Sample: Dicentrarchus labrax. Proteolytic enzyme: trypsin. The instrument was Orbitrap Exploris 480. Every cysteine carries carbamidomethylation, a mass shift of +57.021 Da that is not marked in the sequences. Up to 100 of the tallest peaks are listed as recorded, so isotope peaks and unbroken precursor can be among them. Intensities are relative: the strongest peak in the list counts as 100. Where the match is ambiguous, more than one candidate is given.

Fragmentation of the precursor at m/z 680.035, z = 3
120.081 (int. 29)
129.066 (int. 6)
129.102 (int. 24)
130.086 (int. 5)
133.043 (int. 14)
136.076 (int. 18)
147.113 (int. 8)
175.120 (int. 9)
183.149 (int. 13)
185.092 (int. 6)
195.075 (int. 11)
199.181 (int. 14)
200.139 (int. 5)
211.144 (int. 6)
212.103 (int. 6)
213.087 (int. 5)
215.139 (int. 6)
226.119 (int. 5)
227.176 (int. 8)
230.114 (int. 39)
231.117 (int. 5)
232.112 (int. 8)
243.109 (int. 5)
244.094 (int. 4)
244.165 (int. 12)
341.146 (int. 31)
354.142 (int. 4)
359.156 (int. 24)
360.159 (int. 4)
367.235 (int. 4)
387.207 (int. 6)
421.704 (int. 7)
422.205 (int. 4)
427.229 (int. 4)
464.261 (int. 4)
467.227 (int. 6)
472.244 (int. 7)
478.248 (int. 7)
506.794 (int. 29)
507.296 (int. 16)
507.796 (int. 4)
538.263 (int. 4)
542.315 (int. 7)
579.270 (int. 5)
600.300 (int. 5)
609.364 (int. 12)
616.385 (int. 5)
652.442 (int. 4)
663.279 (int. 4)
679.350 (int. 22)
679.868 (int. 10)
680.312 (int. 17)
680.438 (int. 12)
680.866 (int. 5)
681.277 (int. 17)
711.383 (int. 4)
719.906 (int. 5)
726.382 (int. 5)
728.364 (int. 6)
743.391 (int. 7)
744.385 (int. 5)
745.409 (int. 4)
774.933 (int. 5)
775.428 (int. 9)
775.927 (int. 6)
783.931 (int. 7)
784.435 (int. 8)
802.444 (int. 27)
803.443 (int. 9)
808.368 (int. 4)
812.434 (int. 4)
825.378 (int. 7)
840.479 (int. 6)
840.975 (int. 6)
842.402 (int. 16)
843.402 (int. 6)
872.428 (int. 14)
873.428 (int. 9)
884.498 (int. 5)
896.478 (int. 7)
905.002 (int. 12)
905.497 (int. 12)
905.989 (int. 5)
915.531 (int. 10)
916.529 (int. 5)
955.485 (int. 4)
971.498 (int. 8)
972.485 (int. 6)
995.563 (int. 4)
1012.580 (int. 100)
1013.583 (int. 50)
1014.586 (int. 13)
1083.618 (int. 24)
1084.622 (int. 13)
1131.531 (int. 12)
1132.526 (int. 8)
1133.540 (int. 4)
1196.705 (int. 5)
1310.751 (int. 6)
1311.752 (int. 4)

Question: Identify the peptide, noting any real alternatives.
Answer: TQEIQQNLAPLGEELRAK [0.99]

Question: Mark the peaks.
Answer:
- y(9), 1012.580
- y(9) iso1, 1013.583
- b(2), 230.114
- b(3)-H2O, 341.146
- y(9)++, 506.794
- y(7), 802.444
- y(10), 1083.618
- y(1)-H2O, 129.102
- b(3), 359.156
- b(7), 842.402
- y(9)++ iso1, 507.296
- y(10) iso1, 1084.622
- y(9) iso2, 1014.586
- PL-CO internal, 183.149
- y(16)++, 905.002
- y(16)++ iso1, 905.497
- y(8), 915.531
- y(7) iso1, 803.443
- y(14)-NH3++, 775.428
- y(1), 147.113
- y(7)-H2O, 784.435
- b(7)-NH3, 825.378
- y(10)++, 542.315
- b(4), 472.244
- y(16)-NH3++, 896.478
- y(14)++, 783.931
- y(12), 1310.751
- y(15)++, 840.479
- b(2)-H2O, 212.103
- y(15)++ iso1, 840.975
- b(6), 728.364
- b(7) iso1, 843.402
- PL internal, 211.144
- y(14)-NH3++ iso1, 775.927
- y(1)-NH3, 130.086
- b(5), 600.300
- QN internal, 243.109
- b(2) iso1, 231.117
- y(5), 616.385
- y(13)++, 719.906
- y(8) iso1, 916.529
- y(11), 1196.705
- y(14)-H2O++, 774.933
- y(2)-H2O, 200.139
- b(2)-NH3, 213.087
- b(8), 955.485
- y(9)-NH3, 995.563
- QNLA internal, 427.229
- y(12) iso1, 1311.752
- y(9)++ iso2, 507.796
- b(3) iso1, 360.159